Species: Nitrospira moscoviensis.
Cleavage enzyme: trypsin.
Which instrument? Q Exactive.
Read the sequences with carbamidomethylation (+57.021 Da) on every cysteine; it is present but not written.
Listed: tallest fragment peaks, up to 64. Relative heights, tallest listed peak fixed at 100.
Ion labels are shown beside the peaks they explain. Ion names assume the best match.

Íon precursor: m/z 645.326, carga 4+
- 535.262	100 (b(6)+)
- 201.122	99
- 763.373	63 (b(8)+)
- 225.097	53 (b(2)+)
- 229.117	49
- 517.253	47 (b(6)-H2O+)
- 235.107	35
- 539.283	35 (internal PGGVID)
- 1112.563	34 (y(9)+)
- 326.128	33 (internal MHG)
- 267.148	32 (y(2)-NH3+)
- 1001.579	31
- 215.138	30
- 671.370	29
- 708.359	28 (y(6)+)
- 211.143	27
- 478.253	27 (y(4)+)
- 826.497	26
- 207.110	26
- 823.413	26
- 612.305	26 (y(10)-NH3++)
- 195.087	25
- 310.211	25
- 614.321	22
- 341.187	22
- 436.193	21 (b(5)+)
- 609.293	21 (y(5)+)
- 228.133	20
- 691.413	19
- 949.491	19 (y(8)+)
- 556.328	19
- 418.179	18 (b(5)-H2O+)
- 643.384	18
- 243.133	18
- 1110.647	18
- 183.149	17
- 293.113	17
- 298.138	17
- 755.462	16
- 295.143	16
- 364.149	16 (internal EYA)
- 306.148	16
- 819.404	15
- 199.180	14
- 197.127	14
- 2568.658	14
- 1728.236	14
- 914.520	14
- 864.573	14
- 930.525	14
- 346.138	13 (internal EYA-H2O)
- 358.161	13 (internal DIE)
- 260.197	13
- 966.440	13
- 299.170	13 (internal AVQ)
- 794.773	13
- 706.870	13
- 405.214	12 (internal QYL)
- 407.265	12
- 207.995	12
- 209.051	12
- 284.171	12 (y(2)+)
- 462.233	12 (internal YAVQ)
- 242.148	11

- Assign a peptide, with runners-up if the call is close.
  HSPGGVIDIEYAVQYLQVMHGHK (prob. 99%)

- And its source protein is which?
  Putative (Glutamate-ammonia-ligase) adenylyltransferase, subunit A (Modular protein) (NITMOv2_1289, A0A0K2GAU2), residues 622 to 644.

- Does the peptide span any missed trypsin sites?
  Missed cleavages: none.

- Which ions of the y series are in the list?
  y2, y4, y5, y6, y8 and y9.

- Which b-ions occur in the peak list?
  b2, b5, b6 and b8.